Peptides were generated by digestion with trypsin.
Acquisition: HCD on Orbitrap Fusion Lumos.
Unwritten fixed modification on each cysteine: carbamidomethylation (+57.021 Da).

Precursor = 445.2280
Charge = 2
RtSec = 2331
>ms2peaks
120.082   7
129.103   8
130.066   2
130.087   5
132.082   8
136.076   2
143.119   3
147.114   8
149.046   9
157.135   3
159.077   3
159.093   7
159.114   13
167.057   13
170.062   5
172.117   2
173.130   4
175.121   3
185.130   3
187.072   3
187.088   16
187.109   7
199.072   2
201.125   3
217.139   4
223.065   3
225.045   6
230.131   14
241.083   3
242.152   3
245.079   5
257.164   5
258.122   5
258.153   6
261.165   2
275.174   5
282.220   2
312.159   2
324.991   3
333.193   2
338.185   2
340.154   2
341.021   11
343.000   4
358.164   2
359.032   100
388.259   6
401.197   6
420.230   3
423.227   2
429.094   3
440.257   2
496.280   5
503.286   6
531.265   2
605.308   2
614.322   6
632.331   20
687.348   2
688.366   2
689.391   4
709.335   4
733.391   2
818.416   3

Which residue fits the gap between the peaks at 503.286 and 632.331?
Gap: 129.045 | Match: glutamate (E) | Residue mass: 129.043

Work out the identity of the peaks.
147.114 (y(1)), 275.174 (y(2)), 388.259 (y(3)), 503.286 (y(4)), 632.331 (y(5)), 818.416 (y(6)), 129.103 (y(1)-H2O), 130.087 (y(1)-NH3), 257.164 (y(2)-H2O), 614.322 (y(5)-H2O), 401.197 (y(6)-NH3++), 230.131 (a(2)), 340.154 (internal-EDI-H2O), 358.164 (internal-EDI), 159.093 (imm W)

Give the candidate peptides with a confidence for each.
AWEDIQK - almost certain, 99%

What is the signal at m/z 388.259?
The m/z 388.259 peak is y(3), meaning the last 3 residues (IQK), charge 1+.

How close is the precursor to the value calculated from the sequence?
By calculation the m/z is 445.2243, which means an error of +8.2 ppm.

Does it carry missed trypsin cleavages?
No.

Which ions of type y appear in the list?
y1, y2, y3, y4, y5 and y6.